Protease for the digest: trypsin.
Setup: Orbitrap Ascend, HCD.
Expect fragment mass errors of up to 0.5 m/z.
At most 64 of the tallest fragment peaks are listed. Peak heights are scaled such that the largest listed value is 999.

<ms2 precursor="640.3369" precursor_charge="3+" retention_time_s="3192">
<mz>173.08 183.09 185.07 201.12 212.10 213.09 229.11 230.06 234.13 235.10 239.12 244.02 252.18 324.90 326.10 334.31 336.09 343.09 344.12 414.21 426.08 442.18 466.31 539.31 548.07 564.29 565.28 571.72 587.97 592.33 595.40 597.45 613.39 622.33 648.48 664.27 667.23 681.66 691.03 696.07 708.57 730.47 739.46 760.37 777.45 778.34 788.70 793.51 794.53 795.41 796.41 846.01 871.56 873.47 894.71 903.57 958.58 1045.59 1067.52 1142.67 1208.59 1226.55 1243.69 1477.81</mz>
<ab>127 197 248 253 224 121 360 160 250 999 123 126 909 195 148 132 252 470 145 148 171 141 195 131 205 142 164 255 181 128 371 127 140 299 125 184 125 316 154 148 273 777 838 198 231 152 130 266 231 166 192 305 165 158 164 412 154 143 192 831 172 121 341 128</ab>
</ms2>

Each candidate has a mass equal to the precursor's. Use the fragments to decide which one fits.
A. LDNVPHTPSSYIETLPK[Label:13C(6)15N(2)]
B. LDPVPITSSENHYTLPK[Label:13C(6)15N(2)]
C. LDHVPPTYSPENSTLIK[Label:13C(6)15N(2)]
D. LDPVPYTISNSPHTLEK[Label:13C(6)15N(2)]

A.

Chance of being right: 99%
Ions assigned:
- 252.18: y2
- 466.31: y4
- 595.40: y5
- 708.57: y6
- 871.56: y7
- 958.58: y8
- 1045.59: y9
- 1142.67: y10
- 571.72: y10(2+)
- 1243.69: y11
- 622.33: y11(2+)
- 691.03: y12(2+)
- 1477.81: y13
- 739.46: y13(2+)
- 846.01: y15(2+)
- 903.57: y16(2+)
- 229.11: b2
- 343.09: b3
- 442.18: b4
- 539.31: b5
- 777.45: b7
- 613.39: y11-H2O(2+)
- 730.47: y13-H2O(2+)
- 760.37: b7-NH3
- 597.45: b11-H2O(2+)
- 201.12: a2
- 234.13: y2-H2O or y4(2+)